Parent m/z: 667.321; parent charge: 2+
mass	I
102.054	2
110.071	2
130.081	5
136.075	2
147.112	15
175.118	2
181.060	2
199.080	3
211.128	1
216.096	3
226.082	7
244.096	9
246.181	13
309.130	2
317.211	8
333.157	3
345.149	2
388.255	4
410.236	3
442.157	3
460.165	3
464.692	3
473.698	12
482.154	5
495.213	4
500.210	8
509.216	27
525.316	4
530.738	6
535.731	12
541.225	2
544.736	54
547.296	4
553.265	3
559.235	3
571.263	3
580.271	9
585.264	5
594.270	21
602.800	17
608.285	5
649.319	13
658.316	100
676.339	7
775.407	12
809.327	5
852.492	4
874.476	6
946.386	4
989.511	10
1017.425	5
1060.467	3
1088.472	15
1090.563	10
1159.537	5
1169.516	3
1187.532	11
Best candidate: ENTDVVEHAAVK plus a sodium ion in place of a proton (+21.982 Da), site not determined
ID confidence: 90%
Fragment matches: 544.736 is b10²⁺ | 509.216 is b9²⁺ | 594.270 is b11²⁺ | 602.800 is y11²⁺ | 147.112 is y1 | 1088.472 is b10 | 246.181 is y2 | 535.731 is b10-H2O²⁺ | 473.698 is b8²⁺ | 775.407 is y7 | 1187.532 is b11 | 989.511 is y9 | 244.096 is b2 | 500.210 is b9-H2O²⁺ | 226.082 is b2-H2O | 676.339 is y6 | 874.476 is y8 | 1159.537 is a11 | 809.327 is b7 | 585.264 is b11-H2O²⁺ | 1017.425 is b9 | 946.386 is b8 | 525.316 is y5 | 388.255 is y4 | 460.165 is b4 | 464.692 is b8-H2O²⁺ | 442.157 is b4-H2O | 216.096 is a2 | 559.235 is b5 | 1060.467 is a10 | 1169.516 is b11-H2O | 102.054 is a1 | 110.071 is Imm-H | 541.225 is b5-H2O

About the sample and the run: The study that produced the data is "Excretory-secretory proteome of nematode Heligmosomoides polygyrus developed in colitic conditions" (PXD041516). Organism of origin: Heligmosomoides polygyrus bakeri. The enzyme used for digestion was trypsin. The experiment used LTQ Orbitrap Elite as its mass spectrometer.